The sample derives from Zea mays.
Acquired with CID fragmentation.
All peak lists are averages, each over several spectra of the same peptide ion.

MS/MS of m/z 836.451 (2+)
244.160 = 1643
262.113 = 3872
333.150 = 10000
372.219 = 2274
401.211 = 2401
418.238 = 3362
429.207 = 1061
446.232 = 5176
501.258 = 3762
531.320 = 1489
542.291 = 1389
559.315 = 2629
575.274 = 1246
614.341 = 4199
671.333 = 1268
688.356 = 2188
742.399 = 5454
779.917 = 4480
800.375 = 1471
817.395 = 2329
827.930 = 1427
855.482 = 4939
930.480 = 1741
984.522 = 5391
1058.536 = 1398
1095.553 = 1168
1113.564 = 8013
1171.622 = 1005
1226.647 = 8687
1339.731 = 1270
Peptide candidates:
- FNAILEELQIEQPK (99%)
Calculated mass: 1670.8879 Da; Intensity explained: 92%
Peak identities:
* 333.150 = b3
* 1226.647 = y10
* 1113.564 = y9
* 742.399 = y6
* 984.522 = y8
* 446.232 = b4
* 855.482 = y7
* 614.341 = y5
* 262.113 = b2
* 501.258 = y4
* 418.238 = a4
* 559.315 = b5
* 817.395 = b7
* 372.219 = y3
* 688.356 = b6
* 930.480 = b8
* 244.160 = y2
* 531.320 = a5
* 800.375 = b7-NH3
* 827.930 = p-NH3++
* 1058.536 = b9
* 542.291 = b5-NH3
* 1339.731 = y11
* 671.333 = b6-NH3
* 1095.553 = y9-H2O
* 429.207 = b4-NH3
* 1171.622 = b10